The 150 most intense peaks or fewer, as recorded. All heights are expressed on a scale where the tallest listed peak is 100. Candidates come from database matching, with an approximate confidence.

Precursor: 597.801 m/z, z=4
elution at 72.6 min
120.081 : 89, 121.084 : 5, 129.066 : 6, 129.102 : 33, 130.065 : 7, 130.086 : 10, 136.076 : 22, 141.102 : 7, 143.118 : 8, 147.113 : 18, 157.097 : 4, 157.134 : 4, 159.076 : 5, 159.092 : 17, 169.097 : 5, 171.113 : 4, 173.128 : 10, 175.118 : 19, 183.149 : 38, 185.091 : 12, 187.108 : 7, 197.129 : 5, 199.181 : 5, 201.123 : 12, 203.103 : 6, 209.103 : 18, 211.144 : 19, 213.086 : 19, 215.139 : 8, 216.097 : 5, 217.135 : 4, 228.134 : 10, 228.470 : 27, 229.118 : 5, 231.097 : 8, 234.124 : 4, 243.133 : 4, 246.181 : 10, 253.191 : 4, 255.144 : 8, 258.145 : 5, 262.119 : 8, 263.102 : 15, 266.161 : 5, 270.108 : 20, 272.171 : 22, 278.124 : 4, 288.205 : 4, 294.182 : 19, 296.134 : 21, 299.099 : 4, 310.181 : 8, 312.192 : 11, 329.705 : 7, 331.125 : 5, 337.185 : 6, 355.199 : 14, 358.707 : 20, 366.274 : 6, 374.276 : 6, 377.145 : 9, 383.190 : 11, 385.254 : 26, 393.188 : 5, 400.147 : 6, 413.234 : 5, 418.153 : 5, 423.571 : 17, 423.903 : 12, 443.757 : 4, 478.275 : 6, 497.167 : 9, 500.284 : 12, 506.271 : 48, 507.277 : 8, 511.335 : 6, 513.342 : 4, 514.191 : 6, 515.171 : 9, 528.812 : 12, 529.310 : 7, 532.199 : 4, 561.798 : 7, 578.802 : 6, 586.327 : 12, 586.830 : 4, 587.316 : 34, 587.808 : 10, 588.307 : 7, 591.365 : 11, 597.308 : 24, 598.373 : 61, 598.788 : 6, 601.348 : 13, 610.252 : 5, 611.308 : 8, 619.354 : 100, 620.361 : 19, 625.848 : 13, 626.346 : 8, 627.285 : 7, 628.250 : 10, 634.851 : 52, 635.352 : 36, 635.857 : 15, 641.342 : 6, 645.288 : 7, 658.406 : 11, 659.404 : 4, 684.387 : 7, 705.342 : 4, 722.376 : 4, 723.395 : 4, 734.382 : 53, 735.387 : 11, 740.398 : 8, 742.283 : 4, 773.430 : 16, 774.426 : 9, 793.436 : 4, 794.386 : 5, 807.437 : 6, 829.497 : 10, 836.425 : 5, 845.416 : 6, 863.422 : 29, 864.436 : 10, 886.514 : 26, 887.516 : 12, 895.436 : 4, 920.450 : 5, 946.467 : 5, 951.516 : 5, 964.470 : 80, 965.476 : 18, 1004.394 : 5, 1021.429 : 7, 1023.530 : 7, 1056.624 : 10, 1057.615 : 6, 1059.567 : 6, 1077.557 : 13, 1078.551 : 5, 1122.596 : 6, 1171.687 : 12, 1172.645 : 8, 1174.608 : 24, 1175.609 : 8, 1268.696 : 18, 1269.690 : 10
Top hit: GGSDTNLNFDVPDGILDFHKVK (firm)
PTMs: none; Chemical formula: C106H162N28O35; Intensity explained: 30%; Cleavages seen: 14 of 21
Peak identities: 147.11 (y1), 246.18 (y2), 374.28 (y3), 511.34 (y4), 658.41 (y5), 329.71 (y5++), 773.43 (y6), 886.51 (y7), 443.76 (y7++), 1056.62 (y9), 528.81 (y9++), 586.33 (y10++), 1268.70 (y11), 634.85 (y11++), 423.57 (y11+++), 684.39 (y12++), 418.15 (b5), 532.20 (b6), 645.29 (b7), 1021.43 (b10), 129.10 (y1-H2O), 130.09 (y1-NH3), 625.85 (y11-H2O++), 299.10 (b4-H2O), 400.15 (b5-H2O), 514.19 (b6-H2O), 515.17 (b6-NH3), 1004.39 (b10-NH3), 270.11 (PDG internal), 331.13 (DTN internal), 377.15 (NFD internal), 383.19 (PDGI internal), 120.08 (imm F), 121.08 (imm F isotope), 423.90 (y11+++ isotope), 529.31 (y9++ isotope), 586.83 (y10++ isotope), 626.35 (y11-H2O++ isotope), 635.35 (y11++ isotope), 635.86 (y11++ 2nd isotope), 659.40 (y5 isotope), 887.52 (y7 isotope), 1269.69 (y11 isotope)

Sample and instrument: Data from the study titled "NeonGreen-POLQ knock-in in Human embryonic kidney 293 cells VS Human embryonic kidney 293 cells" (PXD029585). The sample comes from Homo sapiens. The sample: strain: HEK-293T; material: nuclear extract; extract: mNeonGreen-Trap immunoprecipitation. Protein digestion was performed with trypsin. MS/MS on Orbitrap Exploris 480, fragmentation by HCD.